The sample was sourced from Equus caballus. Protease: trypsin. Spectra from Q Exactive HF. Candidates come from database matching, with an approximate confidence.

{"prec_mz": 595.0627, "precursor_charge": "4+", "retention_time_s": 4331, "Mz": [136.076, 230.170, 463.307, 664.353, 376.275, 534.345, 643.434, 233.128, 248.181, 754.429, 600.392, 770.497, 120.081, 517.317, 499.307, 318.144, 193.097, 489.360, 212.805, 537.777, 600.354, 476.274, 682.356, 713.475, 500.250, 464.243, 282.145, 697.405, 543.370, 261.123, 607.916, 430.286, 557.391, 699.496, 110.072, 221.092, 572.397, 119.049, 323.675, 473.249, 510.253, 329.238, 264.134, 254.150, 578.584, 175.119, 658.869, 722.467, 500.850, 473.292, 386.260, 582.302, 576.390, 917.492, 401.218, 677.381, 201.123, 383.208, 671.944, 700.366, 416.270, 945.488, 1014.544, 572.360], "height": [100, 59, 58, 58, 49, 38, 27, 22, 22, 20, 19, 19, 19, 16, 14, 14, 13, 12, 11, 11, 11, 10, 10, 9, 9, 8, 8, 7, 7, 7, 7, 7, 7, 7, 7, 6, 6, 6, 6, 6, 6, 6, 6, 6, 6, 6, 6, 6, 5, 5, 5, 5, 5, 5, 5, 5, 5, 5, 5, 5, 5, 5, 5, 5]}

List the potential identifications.
  (+229.16)-VSTM(+15.99)PPSFAVTPYGYASK(+229.16), confident

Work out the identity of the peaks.
120.08,F immonium
136.08,Y immonium
193.10,internal-YG-28
201.12,internal-VT
221.09,internal-YG
230.17,whole tag
233.13,internal-PY-28
261.12,internal-PY
264.13,internal-PPS-18
282.15,internal-PPS
318.14,internal-PYG
329.24,b1
376.28,y1
416.27,b2
463.31,y2
499.31,b3-18
500.25,internal-PPSFA
517.32,b3
534.35,y3
600.35,b4-64
664.35,b4
697.41,y4
754.43,y5
917.49,y6
945.49,b7
1014.54,y7

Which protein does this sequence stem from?
Myomesin-1 (MYOM1, A0A9L0SLX0), residues 394 to 411.